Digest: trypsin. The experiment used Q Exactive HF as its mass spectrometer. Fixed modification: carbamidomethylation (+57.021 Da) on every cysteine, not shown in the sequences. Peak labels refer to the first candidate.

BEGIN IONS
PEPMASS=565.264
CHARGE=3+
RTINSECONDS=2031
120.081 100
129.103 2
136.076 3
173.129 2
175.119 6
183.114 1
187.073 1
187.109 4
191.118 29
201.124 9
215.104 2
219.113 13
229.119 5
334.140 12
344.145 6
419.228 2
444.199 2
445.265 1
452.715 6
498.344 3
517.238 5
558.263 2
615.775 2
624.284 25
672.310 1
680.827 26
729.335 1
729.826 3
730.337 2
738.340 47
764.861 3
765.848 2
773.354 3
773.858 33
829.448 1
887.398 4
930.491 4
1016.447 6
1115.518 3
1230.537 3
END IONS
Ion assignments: {"175.119": "y1 +R", "445.265": "y3 +NR", "452.715": "y7(2+)", "517.238": "y8(2+) +E", "624.284": "y10(2+) +DV", "680.827": "y11(2+) +I", "738.340": "y12(2+) +D", "773.858": "y13(2+) +A", "219.113": "b2 +FA", "334.140": "b3 +D", "773.354": "y6-NH3", "887.398": "y7-NH3", "444.199": "y7-NH3(2+)", "1016.447": "y8-NH3", "1115.518": "y9-NH3", "558.263": "y9-NH3(2+)", "1230.537": "y10-NH3", "615.775": "y10-NH3(2+)", "672.310": "y11-NH3(2+)", "729.335": "y12-H2O(2+)", "729.826": "y12-NH3(2+)", "191.118": "a2", "187.073": "internal-AD", "187.109": "internal-DV-CO", "201.124": "internal-DI-CO", "215.104": "internal-DV", "229.119": "internal-DI", "344.145": "internal-DID", "120.081": "imm. F"}
Ranked matches:
* FADIDVENSEENRR (near certain)
Modifications: none
Molecular formula: C69H108N22O28
Theoretical neutral mass: 1692.7703 Da
Backbone bonds with an ion: 8 of 13
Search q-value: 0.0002
Neutral mass: 1692.770 Da
Stretches of unproven order: D5-V6, N8-E11, N12-R13